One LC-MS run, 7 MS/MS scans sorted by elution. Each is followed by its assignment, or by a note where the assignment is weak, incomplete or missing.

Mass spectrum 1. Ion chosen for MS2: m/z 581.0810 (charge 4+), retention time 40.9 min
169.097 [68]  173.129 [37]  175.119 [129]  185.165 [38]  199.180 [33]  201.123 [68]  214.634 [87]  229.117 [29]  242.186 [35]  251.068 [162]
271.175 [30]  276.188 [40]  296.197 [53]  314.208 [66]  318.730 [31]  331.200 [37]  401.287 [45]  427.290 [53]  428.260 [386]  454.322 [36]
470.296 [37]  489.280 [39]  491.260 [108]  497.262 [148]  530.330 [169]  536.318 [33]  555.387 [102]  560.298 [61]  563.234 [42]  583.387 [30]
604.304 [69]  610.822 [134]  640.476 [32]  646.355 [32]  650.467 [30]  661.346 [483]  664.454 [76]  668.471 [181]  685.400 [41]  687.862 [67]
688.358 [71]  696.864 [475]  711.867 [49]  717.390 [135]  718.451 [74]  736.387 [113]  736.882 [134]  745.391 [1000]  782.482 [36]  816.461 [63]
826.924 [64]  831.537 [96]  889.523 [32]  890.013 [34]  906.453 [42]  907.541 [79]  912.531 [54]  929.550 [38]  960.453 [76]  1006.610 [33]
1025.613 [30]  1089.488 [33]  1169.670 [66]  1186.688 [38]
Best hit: LKLSLLYPATTGRNFDEILR selected as M+1
ID confidence: 99%
Bond coverage: 11 of 19 | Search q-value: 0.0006
Peak identities:
169.097 [68](internal PA)  173.129 [37](internal LS-CO)  175.119 [129](y1)  185.165 [38](none)  199.180 [33](none)  201.123 [68](internal LS)  214.634 [87](none)  229.117 [29](none)  242.186 [35](b2)  251.068 [162](none)
271.175 [30](y2-NH3)  276.188 [40](none)  296.197 [53](internal LSL-H2O)  314.208 [66](internal LSL)  318.730 [31](none)  331.200 [37](none)  401.287 [45](y3)  427.290 [53](internal LSLL)  428.260 [386](none)  454.322 [36](none)
470.296 [37](none)  489.280 [39](none)  491.260 [108](none)  497.262 [148](y13+++)  530.330 [169](y4)  536.318 [33](none)  555.387 [102](b5)  560.298 [61](y9++)  563.234 [42](none)  583.387 [30](none)
604.304 [69](none)  610.822 [134](y10++)  640.476 [32](a6)  646.355 [32](none)  650.467 [30](none)  661.346 [483](y11++)  664.454 [76](none)  668.471 [181](b6)  685.400 [41](none)  687.862 [67](y12-H2O++)
688.358 [71](y12-NH3++)  696.864 [475](y12++)  711.867 [49](none)  717.390 [135](none)  718.451 [74](none)  736.387 [113](y13-H2O++)  736.882 [134](y13-NH3++)  745.391 [1000](y13++)  782.482 [36](none)  816.461 [63](none)
826.924 [64](y14++)  831.537 [96](b7)  889.523 [32](none)  890.013 [34](none)  906.453 [42](none)  907.541 [79](none)  912.531 [54](none)  929.550 [38](none)  960.453 [76](none)  1006.610 [33](none)
1025.613 [30](none)  1089.488 [33](none)  1169.670 [66](none)  1186.688 [38](none)

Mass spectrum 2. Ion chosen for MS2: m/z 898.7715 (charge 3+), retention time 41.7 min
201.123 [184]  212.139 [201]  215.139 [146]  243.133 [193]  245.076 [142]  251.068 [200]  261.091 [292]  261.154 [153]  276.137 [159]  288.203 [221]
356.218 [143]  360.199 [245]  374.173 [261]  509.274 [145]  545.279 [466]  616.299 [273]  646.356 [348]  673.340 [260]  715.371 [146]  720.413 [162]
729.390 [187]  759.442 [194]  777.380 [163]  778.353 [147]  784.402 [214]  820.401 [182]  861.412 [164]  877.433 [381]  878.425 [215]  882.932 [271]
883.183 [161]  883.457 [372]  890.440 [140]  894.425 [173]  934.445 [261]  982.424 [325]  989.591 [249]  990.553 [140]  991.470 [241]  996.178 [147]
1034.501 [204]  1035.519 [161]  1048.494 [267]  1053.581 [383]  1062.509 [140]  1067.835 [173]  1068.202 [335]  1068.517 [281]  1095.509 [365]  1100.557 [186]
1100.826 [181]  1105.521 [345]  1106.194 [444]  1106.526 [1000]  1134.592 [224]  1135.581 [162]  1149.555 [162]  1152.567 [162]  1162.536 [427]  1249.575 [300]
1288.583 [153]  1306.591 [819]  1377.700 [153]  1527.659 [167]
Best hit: EMIIELVTGSSNIGSGGGGGGFQGQGQR selected as M+1
ID confidence: 90%
Bond coverage: 16 of 27
Peak identities:
201.123 [184](none)  212.139 [201](none)  215.139 [146](none)  243.133 [193](none)  245.076 [142](none)  251.068 [200](none)  261.091 [292](b2)  261.154 [153](none)  276.137 [159](none)  288.203 [221](none)
356.218 [143](internal IIE)  360.199 [245](y3)  374.173 [261](b3)  509.274 [145](none)  545.279 [466](y5)  616.299 [273](b5)  646.356 [348](none)  673.340 [260](y6)  715.371 [146](none)  720.413 [162](none)
729.390 [187](b6)  759.442 [194](none)  777.380 [163](none)  778.353 [147](none)  784.402 [214](none)  820.401 [182](y7)  861.412 [164](none)  877.433 [381](y8)  878.425 [215](none)  882.932 [271](none)
883.183 [161](none)  883.457 [372](none)  890.440 [140](none)  894.425 [173](none)  934.445 [261](y9)  982.424 [325](none)  989.591 [249](none)  990.553 [140](none)  991.470 [241](y10)  996.178 [147](none)
1034.501 [204](none)  1035.519 [161](none)  1048.494 [267](y11)  1053.581 [383](none)  1062.509 [140](none)  1067.835 [173](none)  1068.202 [335](none)  1068.517 [281](none)  1095.509 [365](y24-NH3++)  1100.557 [186](none)
1100.826 [181](none)  1105.521 [345](y12)  1106.194 [444](none)  1106.526 [1000](y12 M+1)  1134.592 [224](none)  1135.581 [162](none)  1149.555 [162](none)  1152.567 [162](none)  1162.536 [427](y13)  1249.575 [300](y14)
1288.583 [153](y15-H2O)  1306.591 [819](y15)  1377.700 [153](none)  1527.659 [167](none)

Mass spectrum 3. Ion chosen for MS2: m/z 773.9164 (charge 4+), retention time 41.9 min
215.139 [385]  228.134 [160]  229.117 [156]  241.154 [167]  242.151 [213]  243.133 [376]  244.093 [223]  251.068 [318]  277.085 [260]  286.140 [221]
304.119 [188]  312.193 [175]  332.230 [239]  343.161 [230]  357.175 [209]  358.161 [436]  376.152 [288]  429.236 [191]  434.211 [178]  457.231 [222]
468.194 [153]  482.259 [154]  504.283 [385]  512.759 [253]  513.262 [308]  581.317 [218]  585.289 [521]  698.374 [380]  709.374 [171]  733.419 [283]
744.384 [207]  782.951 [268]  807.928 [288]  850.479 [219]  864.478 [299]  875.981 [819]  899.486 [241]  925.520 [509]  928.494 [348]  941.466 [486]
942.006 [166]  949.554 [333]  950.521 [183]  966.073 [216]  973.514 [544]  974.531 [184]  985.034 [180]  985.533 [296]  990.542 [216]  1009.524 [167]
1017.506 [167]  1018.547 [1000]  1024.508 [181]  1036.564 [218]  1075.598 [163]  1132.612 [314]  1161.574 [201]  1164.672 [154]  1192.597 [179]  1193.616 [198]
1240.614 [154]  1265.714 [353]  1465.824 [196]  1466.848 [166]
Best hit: LEDVQIQDLGEVGEVSITKDDTLFLKGK selected as M+3
ID confidence: 99%
Bond coverage: 16 of 27 | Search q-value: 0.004
Peak identities:
215.139 [385](a2)  228.134 [160](internal VQ)  229.117 [156](internal DL)  241.154 [167](none)  242.151 [213](internal QI)  243.133 [376](b2)  244.093 [223](internal QD)  251.068 [318](none)  277.085 [260](none)  286.140 [221](internal DLG)
304.119 [188](none)  312.193 [175](none)  332.230 [239](y3)  343.161 [230](internal DVQ)  357.175 [209](internal IQD)  358.161 [436](b3)  376.152 [288](none)  429.236 [191](a4)  434.211 [178](none)  457.231 [222](b4)
468.194 [153](none)  482.259 [154](none)  504.283 [385](none)  512.759 [253](none)  513.262 [308](none)  581.317 [218](none)  585.289 [521](b5)  698.374 [380](b6)  709.374 [171](none)  733.419 [283](y13++)
744.384 [207](none)  782.951 [268](y14++)  807.928 [288](none)  850.479 [219](none)  864.478 [299](none)  875.981 [819](y16++)  899.486 [241](none)  925.520 [509](y17++)  928.494 [348](none)  941.466 [486](b8)
942.006 [166](none)  949.554 [333](none)  950.521 [183](none)  966.073 [216](none)  973.514 [544](none)  974.531 [184](none)  985.034 [180](none)  985.533 [296](none)  990.542 [216](none)  1009.524 [167](y19-H2O++)
1017.506 [167](none)  1018.547 [1000](y19++)  1024.508 [181](none)  1036.564 [218](y9)  1075.598 [163](none)  1132.612 [314](y21++)  1161.574 [201](none)  1164.672 [154](y10)  1192.597 [179](none)  1193.616 [198](none)
1240.614 [154](b11)  1265.714 [353](y11)  1465.824 [196](y13)  1466.848 [166](none)

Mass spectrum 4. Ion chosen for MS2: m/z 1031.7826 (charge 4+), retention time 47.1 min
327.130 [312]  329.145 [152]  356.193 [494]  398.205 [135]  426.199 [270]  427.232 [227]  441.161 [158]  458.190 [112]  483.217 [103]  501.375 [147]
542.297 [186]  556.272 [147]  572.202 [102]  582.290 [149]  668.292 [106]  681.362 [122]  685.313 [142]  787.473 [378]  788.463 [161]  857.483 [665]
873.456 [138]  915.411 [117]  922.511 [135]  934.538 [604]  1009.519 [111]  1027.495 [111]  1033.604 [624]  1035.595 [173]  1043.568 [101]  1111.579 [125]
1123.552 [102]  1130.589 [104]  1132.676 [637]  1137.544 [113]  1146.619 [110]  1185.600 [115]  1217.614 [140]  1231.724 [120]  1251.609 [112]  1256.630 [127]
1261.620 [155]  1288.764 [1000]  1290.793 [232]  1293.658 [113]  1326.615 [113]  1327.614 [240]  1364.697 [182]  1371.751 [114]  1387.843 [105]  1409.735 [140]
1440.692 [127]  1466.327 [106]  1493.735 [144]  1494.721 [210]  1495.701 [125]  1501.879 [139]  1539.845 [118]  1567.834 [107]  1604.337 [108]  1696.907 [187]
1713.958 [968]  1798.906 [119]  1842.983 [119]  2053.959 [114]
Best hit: NIQAEEMVEFSSGLKGM(ox)ALNLEPDNVGVVVFGNDKLIK selected as M+3
ID confidence: 60%
Close rivals: NIQAEEMVEFSSGLKGM(ox)ALN(deam)LEPDNVGVVVFGNDKLIK selected as M+2, probability 20%; NIQAEEM(ox)VEFSSGLKGMALNLEPDNVGVVVFGNDKLIK selected as M+3, probability 10%
Peak identities, taking the likeliest candidate:
327.130 [312](internal PDN)  329.145 [152](internal QAE)  356.193 [494](b3)  398.205 [135](none)  426.199 [270](internal PDNV)  427.232 [227](b4)  441.161 [158](none)  458.190 [112](internal QAEE)  483.217 [103](internal PDNVG)  501.375 [147](y4)
542.297 [186](none)  556.272 [147](b5)  572.202 [102](none)  582.290 [149](internal PDNVGV)  668.292 [106](b6-NH3)  681.362 [122](none)  685.313 [142](b6)  787.473 [378](y7)  788.463 [161](none)  857.483 [665](y16++)
873.456 [138](none)  915.411 [117](b8)  922.511 [135](none)  934.538 [604](y8)  1009.519 [111](none)  1027.495 [111](none)  1033.604 [624](y9)  1035.595 [173](none)  1043.568 [101](none)  1111.579 [125](none)
1123.552 [102](none)  1130.589 [104](none)  1132.676 [637](y10)  1137.544 [113](none)  1146.619 [110](none)  1185.600 [115](none)  1217.614 [140](none)  1231.724 [120](y11)  1251.609 [112](none)  1256.630 [127](none)
1261.620 [155](none)  1288.764 [1000](y12)  1290.793 [232](none)  1293.658 [113](none)  1326.615 [113](none)  1327.614 [240](none)  1364.697 [182](none)  1371.751 [114](none)  1387.843 [105](y13)  1409.735 [140](none)
1440.692 [127](none)  1466.327 [106](none)  1493.735 [144](none)  1494.721 [210](none)  1495.701 [125](none)  1501.879 [139](y14)  1539.845 [118](none)  1567.834 [107](none)  1604.337 [108](none)  1696.907 [187](y16-NH3)
1713.958 [968](y16)  1798.906 [119](none)  1842.983 [119](y17)  2053.959 [114](none)

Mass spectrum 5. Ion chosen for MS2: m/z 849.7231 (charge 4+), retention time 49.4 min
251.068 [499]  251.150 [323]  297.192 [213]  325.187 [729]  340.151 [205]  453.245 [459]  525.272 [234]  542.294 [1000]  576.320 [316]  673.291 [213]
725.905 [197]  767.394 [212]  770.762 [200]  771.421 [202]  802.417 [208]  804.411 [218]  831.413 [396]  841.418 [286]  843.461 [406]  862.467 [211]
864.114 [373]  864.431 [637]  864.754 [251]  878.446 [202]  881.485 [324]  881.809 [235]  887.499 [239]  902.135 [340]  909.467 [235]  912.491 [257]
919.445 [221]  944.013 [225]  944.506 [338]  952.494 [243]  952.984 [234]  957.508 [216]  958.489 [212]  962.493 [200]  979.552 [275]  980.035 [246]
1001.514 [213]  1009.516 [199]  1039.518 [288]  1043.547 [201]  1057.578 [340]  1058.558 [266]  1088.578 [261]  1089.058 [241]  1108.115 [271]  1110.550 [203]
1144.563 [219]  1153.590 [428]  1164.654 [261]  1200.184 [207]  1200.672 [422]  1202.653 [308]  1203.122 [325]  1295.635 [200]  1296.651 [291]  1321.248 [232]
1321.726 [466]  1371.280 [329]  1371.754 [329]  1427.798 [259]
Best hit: HLQLAVRNDEELNKLLAGVTIAQGGVLPNIQA selected as M+1
ID confidence: 40%
Close rivals: HLQLAVRNDEELNKLLAGVTIAQ(deam)GGVLPNIQA, probability 35%; something else, probability 25%
Peak identities, taking the likeliest candidate:
251.068 [499](none)  251.150 [323](b2)  297.192 [213](none)  325.187 [729](none)  340.151 [205](none)  453.245 [459](none)  525.272 [234](y5-NH3)  542.294 [1000](y5)  576.320 [316](none)  673.291 [213](none)
725.905 [197](none)  767.394 [212](none)  770.762 [200](none)  771.421 [202](none)  802.417 [208](none)  804.411 [218](none)  831.413 [396](none)  841.418 [286](none)  843.461 [406](none)  862.467 [211](none)
864.114 [373](none)  864.431 [637](none)  864.754 [251](none)  878.446 [202](none)  881.485 [324](none)  881.809 [235](none)  887.499 [239](b15++)  902.135 [340](none)  909.467 [235](none)  912.491 [257](none)
919.445 [221](none)  944.013 [225](b16++)  944.506 [338](b16++ M+1)  952.494 [243](none)  952.984 [234](none)  957.508 [216](none)  958.489 [212](none)  962.493 [200](none)  979.552 [275](b17++)  980.035 [246](none)
1001.514 [213](none)  1009.516 [199](none)  1039.518 [288](none)  1043.547 [201](none)  1057.578 [340](b19++)  1058.558 [266](none)  1088.578 [261](none)  1089.058 [241](none)  1108.115 [271](b20++)  1110.550 [203](none)
1144.563 [219](none)  1153.590 [428](none)  1164.654 [261](b21++)  1200.184 [207](b22++)  1200.672 [422](none)  1202.653 [308](none)  1203.122 [325](none)  1295.635 [200](none)  1296.651 [291](none)  1321.248 [232](b25++)
1321.726 [466](none)  1371.280 [329](none)  1371.754 [329](none)  1427.798 [259](none)

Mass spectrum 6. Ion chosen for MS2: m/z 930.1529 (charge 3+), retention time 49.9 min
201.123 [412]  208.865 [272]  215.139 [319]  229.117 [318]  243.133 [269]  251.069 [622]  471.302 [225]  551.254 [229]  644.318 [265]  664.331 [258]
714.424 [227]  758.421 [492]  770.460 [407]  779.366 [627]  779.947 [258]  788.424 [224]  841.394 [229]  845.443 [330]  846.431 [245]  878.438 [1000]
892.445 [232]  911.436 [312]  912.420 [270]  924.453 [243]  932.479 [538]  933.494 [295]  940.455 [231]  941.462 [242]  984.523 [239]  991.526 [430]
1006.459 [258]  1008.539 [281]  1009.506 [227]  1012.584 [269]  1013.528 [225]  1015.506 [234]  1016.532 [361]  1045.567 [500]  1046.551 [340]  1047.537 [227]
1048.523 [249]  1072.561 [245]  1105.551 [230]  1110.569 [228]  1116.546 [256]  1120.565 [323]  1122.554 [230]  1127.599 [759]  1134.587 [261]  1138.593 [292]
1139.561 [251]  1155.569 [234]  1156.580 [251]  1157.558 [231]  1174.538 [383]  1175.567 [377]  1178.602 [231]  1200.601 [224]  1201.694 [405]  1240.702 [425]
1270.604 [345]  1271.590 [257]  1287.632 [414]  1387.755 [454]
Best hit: AFEEAEKNSPAIIFIDEIDAIAPKR selected as M+1
ID confidence: 90%
Bond coverage: 9 of 24 | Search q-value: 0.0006
Peak identities:
201.123 [412](none)  208.865 [272](none)  215.139 [319](none)  229.117 [318](none)  243.133 [269](none)  251.069 [622](none)  471.302 [225](y4)  551.254 [229](none)  644.318 [265](b12++)  664.331 [258](none)
714.424 [227](none)  758.421 [492](none)  770.460 [407](y7)  779.366 [627](none)  779.947 [258](none)  788.424 [224](none)  841.394 [229](none)  845.443 [330](none)  846.431 [245](none)  878.438 [1000](none)
892.445 [232](none)  911.436 [312](none)  912.420 [270](none)  924.453 [243](none)  932.479 [538](none)  933.494 [295](none)  940.455 [231](none)  941.462 [242](none)  984.523 [239](none)  991.526 [430](none)
1006.459 [258](b9)  1008.539 [281](none)  1009.506 [227](b18++)  1012.584 [269](y9)  1013.528 [225](none)  1015.506 [234](none)  1016.532 [361](none)  1045.567 [500](none)  1046.551 [340](none)  1047.537 [227](none)
1048.523 [249](none)  1072.561 [245](none)  1105.551 [230](none)  1110.569 [228](y10-NH3)  1116.546 [256](none)  1120.565 [323](none)  1122.554 [230](none)  1127.599 [759](y10)  1134.587 [261](none)  1138.593 [292](none)
1139.561 [251](none)  1155.569 [234](none)  1156.580 [251](none)  1157.558 [231](none)  1174.538 [383](b11)  1175.567 [377](none)  1178.602 [231](none)  1200.601 [224](none)  1201.694 [405](none)  1240.702 [425](y11)
1270.604 [345](b12-NH3)  1271.590 [257](none)  1287.632 [414](b12)  1387.755 [454](y12)

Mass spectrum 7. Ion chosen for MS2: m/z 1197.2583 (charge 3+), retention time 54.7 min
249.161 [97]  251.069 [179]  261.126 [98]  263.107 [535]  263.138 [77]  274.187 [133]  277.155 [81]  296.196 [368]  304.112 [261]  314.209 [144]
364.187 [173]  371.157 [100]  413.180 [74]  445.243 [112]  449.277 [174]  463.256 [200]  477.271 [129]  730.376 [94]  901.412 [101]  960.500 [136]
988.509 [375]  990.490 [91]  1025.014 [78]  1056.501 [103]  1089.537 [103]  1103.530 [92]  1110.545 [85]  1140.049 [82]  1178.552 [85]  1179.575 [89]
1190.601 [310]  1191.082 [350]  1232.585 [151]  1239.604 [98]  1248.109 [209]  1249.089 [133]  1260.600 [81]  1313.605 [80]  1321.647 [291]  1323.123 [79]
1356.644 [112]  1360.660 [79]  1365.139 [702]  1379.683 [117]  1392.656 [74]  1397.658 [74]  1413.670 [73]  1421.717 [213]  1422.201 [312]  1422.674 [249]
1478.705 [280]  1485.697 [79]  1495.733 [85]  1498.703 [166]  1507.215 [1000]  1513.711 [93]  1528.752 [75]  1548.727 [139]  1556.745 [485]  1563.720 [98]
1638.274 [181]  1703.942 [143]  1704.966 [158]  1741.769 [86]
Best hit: ISLYVGNLSFDTTEESLRALFEDNGATIEEVR selected as M+1
ID confidence: 99%
Bond coverage: 18 of 31 | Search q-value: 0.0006
Peak identities:
249.161 [97](internal LY-CO)  251.069 [179](none)  261.126 [98](none)  263.107 [535](none)  263.138 [77](internal YV)  274.187 [133](y2)  277.155 [81](internal LY)  296.196 [368](b3-H2O)  304.112 [261](none)  314.209 [144](b3)
364.187 [173](internal SLY)  371.157 [100](none)  413.180 [74](none)  445.243 [112](none)  449.277 [174](a4)  463.256 [200](internal SLYV)  477.271 [129](b4)  730.376 [94](b7-NH3)  901.412 [101](none)  960.500 [136](y17++)
988.509 [375](y9)  990.490 [91](none)  1025.014 [78](y18++)  1056.501 [103](none)  1089.537 [103](y19++)  1103.530 [92](y10)  1110.545 [85](none)  1140.049 [82](y20++)  1178.552 [85](none)  1179.575 [89](none)
1190.601 [310](y21++)  1191.082 [350](none)  1232.585 [151](y11)  1239.604 [98](y22-NH3++)  1248.109 [209](y22++)  1249.089 [133](none)  1260.600 [81](none)  1313.605 [80](none)  1321.647 [291](y23++)  1323.123 [79](none)
1356.644 [112](y24-NH3++)  1360.660 [79](none)  1365.139 [702](y24++)  1379.683 [117](none)  1392.656 [74](none)  1397.658 [74](none)  1413.670 [73](b26-NH3++)  1421.717 [213](y25++)  1422.201 [312](b26++)  1422.674 [249](none)
1478.705 [280](y26++)  1485.697 [79](none)  1495.733 [85](none)  1498.703 [166](y27-NH3++)  1507.215 [1000](y27++)  1513.711 [93](none)  1528.752 [75](none)  1548.727 [139](none)  1556.745 [485](y28++)  1563.720 [98](none)
1638.274 [181](y29++)  1703.942 [143](none)  1704.966 [158](none)  1741.769 [86](none)

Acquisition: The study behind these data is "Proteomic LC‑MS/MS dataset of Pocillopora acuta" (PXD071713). The material is from Pocillopora acuta. Pools of 10 larvae extracted with TFA and neutralised with Tris, reduced (TCEP), alkylated (chloroacetamide), trypsin-digested and C18-desalted. NanoLC on CSH C18 with a 45 min gradient, Q Exactive HF, positive ESI, Top20 DDA. Peptides were produced with trypsin as the protease. For these measurements the instrument was Q Exactive HF and fragmentation was done by HCD.